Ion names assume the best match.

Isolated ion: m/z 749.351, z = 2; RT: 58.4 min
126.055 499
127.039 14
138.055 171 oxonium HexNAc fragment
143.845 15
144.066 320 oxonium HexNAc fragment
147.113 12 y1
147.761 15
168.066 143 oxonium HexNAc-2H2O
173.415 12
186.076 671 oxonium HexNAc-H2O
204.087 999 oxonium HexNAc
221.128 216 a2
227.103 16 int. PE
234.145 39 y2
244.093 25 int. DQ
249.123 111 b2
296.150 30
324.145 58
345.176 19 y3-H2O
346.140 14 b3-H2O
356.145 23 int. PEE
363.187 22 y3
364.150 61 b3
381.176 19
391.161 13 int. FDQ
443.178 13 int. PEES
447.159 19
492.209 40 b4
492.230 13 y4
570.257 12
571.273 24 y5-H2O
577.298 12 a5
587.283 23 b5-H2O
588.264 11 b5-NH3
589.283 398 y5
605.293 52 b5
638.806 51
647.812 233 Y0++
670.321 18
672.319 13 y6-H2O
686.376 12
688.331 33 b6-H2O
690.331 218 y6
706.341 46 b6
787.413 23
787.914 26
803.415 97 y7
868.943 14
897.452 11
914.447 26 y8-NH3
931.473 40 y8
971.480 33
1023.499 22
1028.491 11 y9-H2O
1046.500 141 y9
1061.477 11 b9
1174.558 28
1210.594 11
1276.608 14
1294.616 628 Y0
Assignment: TFDQLTPEESK plus O-linked sugar of composition HexNAc1 (+203.079 Da), site not determined (strong, 90%)
Observed mass: 1496.687 Da

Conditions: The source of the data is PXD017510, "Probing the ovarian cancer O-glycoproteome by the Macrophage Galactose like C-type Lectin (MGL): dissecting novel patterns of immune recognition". organism=Homo sapiens. The study probes the ovarian cancer O-glycoproteome for Tn-carrying glycopeptides that bind the dendritic cell lectin MGL, using lectin weak affinity chromatography with MGL or VVA on glycoengineered ovarian cancer cells (COSMC knockout SimpleCells) and tumor tissues. These runs are VVA-enriched glycopeptides from total cell lysate or secretome of two ovarian cancer cell lines. Sample conditions: strain: OVCAR-3; material: total cell lysate; genotype: COSMC knockout (SimpleCell); medium: RPMI 1640 with 10% fetal calf serum; health: ovarian cancer; extract: VVA lectin weak affinity chromatography Tn-glycopeptide enrichment. The digestion used trypsin. Spectra were acquired by HCD fragmentation; the instrument was Orbitrap Fusion.